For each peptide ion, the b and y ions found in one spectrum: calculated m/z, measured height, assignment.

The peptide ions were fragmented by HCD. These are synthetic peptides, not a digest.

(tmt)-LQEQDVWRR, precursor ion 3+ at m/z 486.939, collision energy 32
(175.119) 353 [y(1)]
(308.688) 999 [y(4)++]
(343.254) 176 [b(1)]
(430.230) 235 [y(6)++]
(471.313) 294 [b(2)]
(517.299) 59 [y(3)]
(558.781) 59 [y(8)++]
(600.355) 353 [b(3)]
(642.849) 176 [b(8)++]
(843.441) 529 [b(5)]

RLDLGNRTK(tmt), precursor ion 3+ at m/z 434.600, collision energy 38
(270.192) 110 [b(2)]
(376.276) 929 [y(1)]
(385.219) 999 [b(3)]
(402.748) 110 [y(5)++]
(413.238) 70 [b(7)++]
(459.290) 689 [y(6)++]
(477.323) 689 [y(2)]
(498.303) 140 [b(4)]
(516.804) 90 [y(7)++]
(555.325) 290 [b(5)]
(573.346) 709 [y(8)++]
(669.368) 140 [b(6)]

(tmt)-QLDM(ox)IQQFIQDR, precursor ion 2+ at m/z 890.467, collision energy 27
(175.119) 869 [y(1)]
(290.146) 80 [y(2)]
(358.229) 529 [b(1)]
(418.204) 110 [y(3)]
(471.313) 250 [b(2)]
(531.289) 70 [y(4)]
(586.340) 999 [b(3)]
(678.357) 80 [y(5)]
(733.375) 40 [b(4)]
(806.416) 80 [y(6)]
(846.459) 110 [b(5)]
(934.474) 120 [y(7)]
(974.518) 70 [b(6)]
(1047.558) 50 [y(8)]
(1102.576) 50 [b(7)]
(1194.594) 160 [y(9)]
(1249.645) 60 [b(8)]
(1309.620) 50 [y(10)]
(1362.729) 60 [b(9)]
(1605.814) 90 [b(11)]